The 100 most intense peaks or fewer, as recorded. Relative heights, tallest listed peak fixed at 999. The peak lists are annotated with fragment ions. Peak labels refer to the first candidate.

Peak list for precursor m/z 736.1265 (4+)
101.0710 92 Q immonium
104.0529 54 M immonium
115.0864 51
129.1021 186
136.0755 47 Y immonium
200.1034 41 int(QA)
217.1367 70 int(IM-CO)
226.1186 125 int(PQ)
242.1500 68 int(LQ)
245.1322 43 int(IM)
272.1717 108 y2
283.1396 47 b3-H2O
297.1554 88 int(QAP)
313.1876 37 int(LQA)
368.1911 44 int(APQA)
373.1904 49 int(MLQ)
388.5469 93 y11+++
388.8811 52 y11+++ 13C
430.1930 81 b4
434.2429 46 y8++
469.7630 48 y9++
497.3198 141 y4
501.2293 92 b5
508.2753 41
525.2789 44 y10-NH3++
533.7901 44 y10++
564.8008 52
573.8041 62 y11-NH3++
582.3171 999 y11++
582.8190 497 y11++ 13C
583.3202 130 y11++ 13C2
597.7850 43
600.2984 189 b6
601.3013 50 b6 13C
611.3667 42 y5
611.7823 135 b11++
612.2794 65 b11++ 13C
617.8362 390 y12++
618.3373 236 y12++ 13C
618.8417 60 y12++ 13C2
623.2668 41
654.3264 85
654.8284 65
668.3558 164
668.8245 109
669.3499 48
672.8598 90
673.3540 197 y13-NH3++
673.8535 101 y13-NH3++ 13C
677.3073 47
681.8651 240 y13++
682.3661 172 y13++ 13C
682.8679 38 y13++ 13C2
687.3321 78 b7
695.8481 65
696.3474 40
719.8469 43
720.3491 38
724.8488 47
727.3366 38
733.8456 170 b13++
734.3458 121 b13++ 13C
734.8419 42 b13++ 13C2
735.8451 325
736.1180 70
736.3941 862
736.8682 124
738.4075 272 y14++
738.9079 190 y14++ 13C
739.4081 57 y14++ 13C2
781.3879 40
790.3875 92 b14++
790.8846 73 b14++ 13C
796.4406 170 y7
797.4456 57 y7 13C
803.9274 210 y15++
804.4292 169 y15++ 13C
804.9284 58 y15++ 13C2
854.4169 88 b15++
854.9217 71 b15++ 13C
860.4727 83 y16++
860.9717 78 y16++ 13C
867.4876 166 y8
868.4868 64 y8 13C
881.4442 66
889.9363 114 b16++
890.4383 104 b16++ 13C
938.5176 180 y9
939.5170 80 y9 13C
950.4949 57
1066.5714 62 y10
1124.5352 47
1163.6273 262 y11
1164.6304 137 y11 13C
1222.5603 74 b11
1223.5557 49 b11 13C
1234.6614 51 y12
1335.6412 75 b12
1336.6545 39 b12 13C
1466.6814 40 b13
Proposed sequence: DGKEAVSKDYEIMLQAPQAAQGNPKPR, probability 99%
PTMs: none
Monoisotopic mass: 2940.4764 Da
Share of listed intensity explained: 75%
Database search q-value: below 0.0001
From protein: Beta-hexosaminidase Amuc_2136 (Amuc_2136, B2UPR7)
Species: Akkermansia muciniphila

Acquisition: The biological source of the sample is Akkermansia muciniphila ATCC BAA-835. Enzyme: trypsin. Spectra were recorded on Orbitrap Exploris 480 using HCD fragmentation.